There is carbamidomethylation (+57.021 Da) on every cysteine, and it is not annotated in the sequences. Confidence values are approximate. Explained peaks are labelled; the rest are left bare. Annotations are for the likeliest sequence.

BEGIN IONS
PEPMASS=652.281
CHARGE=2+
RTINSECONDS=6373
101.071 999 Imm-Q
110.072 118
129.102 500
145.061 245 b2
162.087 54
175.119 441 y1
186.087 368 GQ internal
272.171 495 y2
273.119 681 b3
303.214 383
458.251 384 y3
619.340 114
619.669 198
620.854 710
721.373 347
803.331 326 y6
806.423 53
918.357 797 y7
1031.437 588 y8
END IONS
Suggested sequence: SGQLDDDDWPR (confident, 99%)
PTMs: none; Molecular formula: C54H78N16O22; Monoisotopic mass: 1302.5477 Da; Bond coverage: 7 of 10; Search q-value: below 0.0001; Organism: Pseudomonas putida; Residues the ladder does not order: S1-G2

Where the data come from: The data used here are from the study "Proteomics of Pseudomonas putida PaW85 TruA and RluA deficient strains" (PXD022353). The sample derives from Pseudomonas putida KT2440. Conditions of this sample: strain: PaW85 (KT2440 isogenic); material: whole cells; genotype: wild type; medium: M9 glucose + casamino acids; time: mid-log phase. Protease: trypsin. Measurements were performed with LTQ Orbitrap XL as the instrument.